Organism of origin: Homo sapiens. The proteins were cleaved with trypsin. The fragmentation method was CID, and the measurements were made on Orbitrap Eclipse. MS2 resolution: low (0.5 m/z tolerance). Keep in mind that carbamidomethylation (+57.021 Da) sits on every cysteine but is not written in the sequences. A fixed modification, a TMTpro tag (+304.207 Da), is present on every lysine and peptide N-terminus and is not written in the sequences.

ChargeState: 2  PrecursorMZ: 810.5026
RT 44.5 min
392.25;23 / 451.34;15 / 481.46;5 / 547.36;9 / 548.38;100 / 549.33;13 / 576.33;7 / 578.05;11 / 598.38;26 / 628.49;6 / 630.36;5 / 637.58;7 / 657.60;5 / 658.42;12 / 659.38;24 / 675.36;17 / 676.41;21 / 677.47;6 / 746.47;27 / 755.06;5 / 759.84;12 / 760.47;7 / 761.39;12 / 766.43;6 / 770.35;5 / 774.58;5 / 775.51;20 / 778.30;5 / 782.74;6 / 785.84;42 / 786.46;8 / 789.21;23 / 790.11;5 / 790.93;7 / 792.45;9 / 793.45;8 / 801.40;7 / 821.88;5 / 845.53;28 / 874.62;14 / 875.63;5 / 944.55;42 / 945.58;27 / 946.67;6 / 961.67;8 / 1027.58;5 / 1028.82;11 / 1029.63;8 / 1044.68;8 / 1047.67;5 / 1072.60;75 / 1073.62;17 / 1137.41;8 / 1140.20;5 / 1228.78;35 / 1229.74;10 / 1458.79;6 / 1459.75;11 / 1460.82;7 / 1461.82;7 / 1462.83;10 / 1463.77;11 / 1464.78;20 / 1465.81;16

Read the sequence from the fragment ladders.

A precursor at m/z 810.5026 with charge 2+ means a neutral mass of 1618.991 Da.

y ladder, starting at 19.018 for water plus a proton, read from the C-terminus:
y1 451.34: +432.32 = K(+304.21)
y3 676.41: +225.07 = a gap, perhaps P + Q
y4 775.51: +99.10 = V
y5 874.62: +99.11 = V
y6 945.58: +70.96 = A
y(n) 1228.78: +283.20 = a gap, perhaps P + W
From the last y ion to the intact peptide (MH+): 391.22 = S with the terminal +304.21

The b ladder begins at 1.007 (a proton) and is read from the N-terminus:
b1 392.25: +391.24 = S with the terminal +304.21
b3 576.33: +184.08 = a gap, perhaps A + L/I, or P + S
b4 675.36: +99.03 = V
b5 746.47: +71.11 = A
b6 845.53: +99.06 = V
b7 944.55: +99.02 = V
b8 1072.60: +128.05 = Q
Interval from the last b ion to the full peptide (MH+ less H2O): 529.39 = a gap, perhaps K(+304.21) + P

Joining the ladders at b 1072.60 and y 451.34: 97.07 = P

From these steps alone: S[184.08 Da]VAVVQPK.

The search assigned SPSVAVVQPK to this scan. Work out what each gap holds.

- PS: calculated 184.085, observed 184.08
The whole peptide comes to 1618.990 Da, against 1618.991 measured.

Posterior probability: 99%
What each peak is:
mz,ion
548.38,y2 or a3
1072.60,b8
944.55,b7
1228.78,y9
845.53,b6
945.58,y6
746.47,b5
659.38,y3-NH3
392.25,b1
676.41,y3
775.51,y4
675.36,b4
1073.62,b8 M+1
451.34,y1
874.62,y5
658.42,y3-H2O
1229.74,y9 M+1
576.33,b3
946.67,y6 M+1
677.47,y3 M+1
1027.58,y7-NH3
875.63,y5 M+1